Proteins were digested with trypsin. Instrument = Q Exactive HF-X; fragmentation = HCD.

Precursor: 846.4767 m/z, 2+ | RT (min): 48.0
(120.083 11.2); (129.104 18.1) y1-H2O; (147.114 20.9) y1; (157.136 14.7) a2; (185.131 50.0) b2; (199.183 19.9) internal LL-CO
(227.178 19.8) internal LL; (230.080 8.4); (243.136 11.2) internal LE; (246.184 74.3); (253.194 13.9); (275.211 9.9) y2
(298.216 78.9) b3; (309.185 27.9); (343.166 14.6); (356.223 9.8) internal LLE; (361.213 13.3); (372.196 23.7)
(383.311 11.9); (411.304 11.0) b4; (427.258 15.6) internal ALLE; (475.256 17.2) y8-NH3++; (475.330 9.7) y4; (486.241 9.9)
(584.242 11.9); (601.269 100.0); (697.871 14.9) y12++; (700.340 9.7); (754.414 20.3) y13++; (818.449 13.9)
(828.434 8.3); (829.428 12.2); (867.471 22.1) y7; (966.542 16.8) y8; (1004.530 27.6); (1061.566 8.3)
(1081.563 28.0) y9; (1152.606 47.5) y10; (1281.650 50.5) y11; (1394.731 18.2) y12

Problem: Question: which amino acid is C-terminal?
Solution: Lysine (K).

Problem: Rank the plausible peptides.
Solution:
1. LALLEADVNYDTVKK (99%)

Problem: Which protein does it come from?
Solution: Signal recognition particle protein (ffh, A0AB35FXU4, Leuconostoc gelidum), residues 37 to 51; it is shared, with other genes numbering 1.